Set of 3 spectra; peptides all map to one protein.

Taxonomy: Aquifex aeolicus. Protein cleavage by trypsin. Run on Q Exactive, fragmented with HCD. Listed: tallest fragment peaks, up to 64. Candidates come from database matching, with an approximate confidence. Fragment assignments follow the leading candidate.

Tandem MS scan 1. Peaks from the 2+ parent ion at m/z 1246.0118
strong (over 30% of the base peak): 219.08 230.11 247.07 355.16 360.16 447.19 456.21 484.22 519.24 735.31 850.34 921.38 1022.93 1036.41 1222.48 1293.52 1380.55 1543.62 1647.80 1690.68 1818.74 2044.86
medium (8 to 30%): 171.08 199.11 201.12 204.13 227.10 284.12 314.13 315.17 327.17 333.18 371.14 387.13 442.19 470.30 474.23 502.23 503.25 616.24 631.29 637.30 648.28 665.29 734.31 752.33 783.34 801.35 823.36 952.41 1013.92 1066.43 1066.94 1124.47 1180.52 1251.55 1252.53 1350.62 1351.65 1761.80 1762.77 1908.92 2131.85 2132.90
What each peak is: y2 = 204.13; y3 = 333.18; y5 = 519.24; y6 = 648.28; y7 = 735.31; y8 = 850.34; y9 = 921.38; y10 = 1036.41; y11 = 1222.48; y12 = 1293.52; y13 = 1380.55; y14 = 1543.62; y15 = 1690.68; y17 = 1818.74; y19 = 2044.86; y19++ = 1022.93; y20 = 2131.85; y20++ = 1066.43; b2 = 247.07; b3 = 360.16; b4 = 447.19; b8 = 801.35; y3-H2O = 315.17; y19-H2O++ = 1013.92; b8-H2O = 783.34; a2 = 219.08; PE-CO internal = 199.11; LS internal = 201.12; PE internal = 227.10; PEG internal = 284.12; SPE internal = 314.13; PEGA internal = 355.16; PEGAF internal = 502.23; PEGAFY internal = 665.29
Possible sequences:
1) DMLSPEGAFYSAWDADSEGEEGK (0.99)
Probably mixed in: IIGSLVFNPTVVAVEGNYDDVNR, charge 2, m/z 1246.14; its peaks: y8 = 952.41; y10 = 1180.52; y12 = 1350.62; y15 = 1647.80; y17 = 1908.92

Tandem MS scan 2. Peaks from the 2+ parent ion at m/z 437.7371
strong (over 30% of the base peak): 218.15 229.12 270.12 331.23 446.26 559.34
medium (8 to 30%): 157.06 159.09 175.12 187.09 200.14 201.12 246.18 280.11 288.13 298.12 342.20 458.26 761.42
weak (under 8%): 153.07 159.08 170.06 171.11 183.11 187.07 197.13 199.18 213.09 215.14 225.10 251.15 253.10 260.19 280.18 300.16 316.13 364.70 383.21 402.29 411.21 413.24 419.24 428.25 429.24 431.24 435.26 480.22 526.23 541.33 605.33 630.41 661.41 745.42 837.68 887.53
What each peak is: y2 = 218.15; y3 = 331.23; y4 = 446.26; y5 = 559.34; y5++ = 280.18; y6 = 745.42; b2 = 316.13; y2-H2O = 200.14; y2-NH3 = 201.12; y4-H2O = 428.25; y5-H2O = 541.33; y6-NH3++ = 364.70; b2-H2O = 298.12; b3-H2O = 411.21; b4-H2O = 526.23; a2 = 288.13; ID internal = 229.12; DLA internal = 300.16; IDL internal = 342.20; IDLA internal = 413.24; imm(W) = 159.09
Possible sequences:
1) EWIDLAK (0.99)

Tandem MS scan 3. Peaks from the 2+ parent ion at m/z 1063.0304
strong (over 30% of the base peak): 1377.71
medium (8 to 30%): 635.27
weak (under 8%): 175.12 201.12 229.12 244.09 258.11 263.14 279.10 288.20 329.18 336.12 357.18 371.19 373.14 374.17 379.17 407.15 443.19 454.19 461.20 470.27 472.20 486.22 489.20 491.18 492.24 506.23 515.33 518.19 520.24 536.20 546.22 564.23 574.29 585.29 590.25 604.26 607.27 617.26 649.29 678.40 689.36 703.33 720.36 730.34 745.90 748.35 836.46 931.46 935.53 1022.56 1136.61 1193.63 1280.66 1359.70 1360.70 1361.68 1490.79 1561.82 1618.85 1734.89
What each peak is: y1 = 175.12; y2 = 288.20; y4 = 515.33; y5 = 678.40; y7 = 836.46; y8 = 935.53; y9 = 1022.56; y10 = 1136.61; y11 = 1193.63; y12 = 1280.66; y13 = 1377.71; y13++ = 689.36; y14 = 1490.79; y14++ = 745.90; y15 = 1561.82; y16 = 1618.85; b2 = 229.12; b5 = 564.23; b6 = 635.27; b7 = 748.35; y13-H2O = 1359.70; y13-NH3 = 1360.70; b3-H2O = 374.17; b4-H2O = 489.20; b5-H2O = 546.22; b6-H2O = 617.26; b7-H2O = 730.34; a2 = 201.12; a6 = 607.27; a7 = 720.36; DGA internal = 244.09; VY internal = 263.14; YD internal = 279.10; YDG internal = 336.12; DGAI internal = 357.18; YDGA internal = 407.15; PSGNS internal = 443.19
Possible sequences:
1) EVYDGAIPSGNSVSAYNLIR (0.99)

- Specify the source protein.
  Spermatogenesis-associated protein 20-like TRX domain-containing protein (aq_2146, O67902).

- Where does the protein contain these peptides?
  DMLSPEGAFYSAWDADSEGEEGK (306-328), EWIDLAK (445-451), EVYDGAIPSGNSVSAYNLIR (544-563).

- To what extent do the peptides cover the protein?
  50 of 692 residues; coverage 7%.